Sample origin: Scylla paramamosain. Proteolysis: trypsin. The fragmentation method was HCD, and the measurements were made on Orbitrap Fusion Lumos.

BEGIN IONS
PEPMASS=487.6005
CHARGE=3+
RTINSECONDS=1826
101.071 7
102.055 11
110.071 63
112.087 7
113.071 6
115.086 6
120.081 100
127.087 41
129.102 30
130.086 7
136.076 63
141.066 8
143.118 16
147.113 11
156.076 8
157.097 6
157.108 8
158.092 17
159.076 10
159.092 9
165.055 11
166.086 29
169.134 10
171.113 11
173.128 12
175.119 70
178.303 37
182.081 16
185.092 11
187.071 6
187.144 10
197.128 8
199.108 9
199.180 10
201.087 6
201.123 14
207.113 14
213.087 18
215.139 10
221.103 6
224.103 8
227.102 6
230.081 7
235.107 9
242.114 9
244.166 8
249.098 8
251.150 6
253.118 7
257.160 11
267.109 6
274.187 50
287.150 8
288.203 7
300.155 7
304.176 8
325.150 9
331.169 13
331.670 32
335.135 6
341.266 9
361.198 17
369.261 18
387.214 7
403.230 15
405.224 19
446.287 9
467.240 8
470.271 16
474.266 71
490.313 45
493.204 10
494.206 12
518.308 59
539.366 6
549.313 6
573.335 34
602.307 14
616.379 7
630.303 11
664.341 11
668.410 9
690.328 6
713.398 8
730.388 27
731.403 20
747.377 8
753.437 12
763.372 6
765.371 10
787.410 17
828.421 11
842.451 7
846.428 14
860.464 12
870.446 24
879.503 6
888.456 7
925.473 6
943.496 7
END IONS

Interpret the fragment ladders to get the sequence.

The precursor appears at m/z 487.6005 with charge 3+; its neutral mass is 1459.780 Da.

Reading from the C-terminal end, the y series starts at water plus a proton (19.018):
y1 175.119: +156.101 = R
y2 274.187: +99.068 = V
y3 403.230: +129.043 = E
y4 474.266: +71.036 = A
y5 573.335: +99.069 = V
y7 731.403: +158.068 = maybe A + S, or G + T; order not shown
y8 846.428: +115.025 = D
MH+ - last y ion: 614.36 = a gap that this step does not resolve

b ions read from the N-terminal end; the starting point is a proton (1.007):
b2 304.176: +303.169 = maybe F + R; order not shown
b3 405.224: +101.048 = T
b4 518.308: +113.084 = L/I
b6 730.388: +212.080 = maybe D + P; order not shown
b7 787.410: +57.022 = G
b8 888.456: +101.046 = T

The complement of y 846.428 lies 97.06 from b 518.308: P

That gives <303.169>TLPDGTVAEVR; these steps do not settle the rest. I and L are not distinguished.

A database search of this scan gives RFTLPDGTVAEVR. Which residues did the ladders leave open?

Gap 303.169 -> RF (303.170)
Total: 1459.778 Da calculated, 1459.780 Da from the precursor.

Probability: 99%
Ions assigned:
- 175.119: y1
- 274.187: y2
- 403.230: y3
- 474.266: y4
- 573.335: y5
- 731.403: y7
- 846.428: y8
- 304.176: b2
- 405.224: b3
- 518.308: b4
- 730.388: b6
- 787.410: b7
- 888.456: b8
- 157.108: y1-H2O
- 158.092: y1-NH3
- 257.160: y2-NH3
- 713.398: y7-H2O
- 828.421: y8-H2O
- 925.473: y9-H2O
- 287.150: b2-NH3
- 387.214: b3-H2O
- 870.446: b8-H2O
- 490.313: a4
- 860.464: a8
- 300.155: int VAE
- 102.055: immonium E
- 112.087: immonium R-NH3
- 120.081: immonium F